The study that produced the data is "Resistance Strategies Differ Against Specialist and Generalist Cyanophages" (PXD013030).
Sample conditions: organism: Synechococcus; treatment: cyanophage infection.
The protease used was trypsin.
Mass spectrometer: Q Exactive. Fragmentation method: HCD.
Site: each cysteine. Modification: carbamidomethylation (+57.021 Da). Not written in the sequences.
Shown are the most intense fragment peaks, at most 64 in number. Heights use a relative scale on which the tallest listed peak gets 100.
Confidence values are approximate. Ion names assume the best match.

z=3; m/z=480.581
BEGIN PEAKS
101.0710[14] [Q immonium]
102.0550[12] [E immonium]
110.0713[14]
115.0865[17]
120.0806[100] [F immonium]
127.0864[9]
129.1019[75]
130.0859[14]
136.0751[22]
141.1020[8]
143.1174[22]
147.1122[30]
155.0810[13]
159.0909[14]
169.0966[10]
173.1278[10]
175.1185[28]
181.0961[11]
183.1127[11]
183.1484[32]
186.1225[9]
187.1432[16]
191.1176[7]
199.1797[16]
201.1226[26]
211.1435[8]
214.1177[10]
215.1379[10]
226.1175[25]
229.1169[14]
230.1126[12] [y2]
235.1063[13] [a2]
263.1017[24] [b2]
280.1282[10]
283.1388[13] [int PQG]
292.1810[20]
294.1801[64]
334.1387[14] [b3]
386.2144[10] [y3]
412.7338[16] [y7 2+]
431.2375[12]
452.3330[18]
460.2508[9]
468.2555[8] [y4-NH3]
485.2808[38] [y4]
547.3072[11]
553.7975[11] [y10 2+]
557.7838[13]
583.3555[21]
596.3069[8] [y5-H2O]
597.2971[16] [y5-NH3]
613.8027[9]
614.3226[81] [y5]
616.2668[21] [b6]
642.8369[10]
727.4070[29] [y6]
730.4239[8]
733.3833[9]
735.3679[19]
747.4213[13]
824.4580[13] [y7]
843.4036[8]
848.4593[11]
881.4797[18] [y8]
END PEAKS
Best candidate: FDAPQGPIEVRPN
Confidence: confident
Monoisotopic mass: 1438.7205 Da
Matched intensity: 39%
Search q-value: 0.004
Observed mass: 1438.721 Da